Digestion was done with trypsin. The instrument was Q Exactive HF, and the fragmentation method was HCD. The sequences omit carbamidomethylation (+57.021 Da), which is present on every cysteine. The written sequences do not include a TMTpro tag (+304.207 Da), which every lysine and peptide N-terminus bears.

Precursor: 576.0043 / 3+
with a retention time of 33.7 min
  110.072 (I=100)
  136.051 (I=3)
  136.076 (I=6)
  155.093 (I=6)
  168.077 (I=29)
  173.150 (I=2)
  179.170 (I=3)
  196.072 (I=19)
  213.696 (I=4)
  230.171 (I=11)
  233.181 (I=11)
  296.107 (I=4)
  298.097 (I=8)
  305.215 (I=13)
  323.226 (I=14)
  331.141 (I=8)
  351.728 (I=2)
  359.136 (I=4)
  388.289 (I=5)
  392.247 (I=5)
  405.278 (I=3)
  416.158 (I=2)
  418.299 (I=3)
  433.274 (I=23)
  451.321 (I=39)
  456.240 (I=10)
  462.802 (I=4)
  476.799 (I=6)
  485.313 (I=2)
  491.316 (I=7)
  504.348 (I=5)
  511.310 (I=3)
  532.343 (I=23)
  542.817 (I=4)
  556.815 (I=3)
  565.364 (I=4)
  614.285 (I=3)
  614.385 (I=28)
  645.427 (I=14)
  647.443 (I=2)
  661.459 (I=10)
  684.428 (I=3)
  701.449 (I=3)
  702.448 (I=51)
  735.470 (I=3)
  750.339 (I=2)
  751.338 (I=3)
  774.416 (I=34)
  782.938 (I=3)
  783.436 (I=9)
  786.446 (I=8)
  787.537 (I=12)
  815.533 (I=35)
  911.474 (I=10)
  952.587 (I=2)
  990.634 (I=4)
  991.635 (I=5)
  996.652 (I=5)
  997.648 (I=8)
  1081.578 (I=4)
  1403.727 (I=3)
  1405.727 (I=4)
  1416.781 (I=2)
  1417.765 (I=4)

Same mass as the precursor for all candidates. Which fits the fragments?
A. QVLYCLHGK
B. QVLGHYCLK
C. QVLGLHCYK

Selected: C, QVLGLHCYK. Count the b and y ions that match: 5 for A, 6 for B and 14 for C.

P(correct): 0.99
Assigned peaks: 110.072 is imm. H, 136.076 is imm. Y, 298.097 is internal HC, 305.215 is cleaved tag, 405.278 is a1, 433.274 is b1, 451.321 is y1, 456.240 is y4^2, 476.799 is b6^2, 504.348 is a2, 532.343 is b2, 556.815 is b7^2, 614.385 is y2, 645.427 is b3, 702.448 is b4, 774.416 is y3, 787.537 is a5, 815.533 is b5, 911.474 is y4, 952.587 is b6, 1081.578 is y6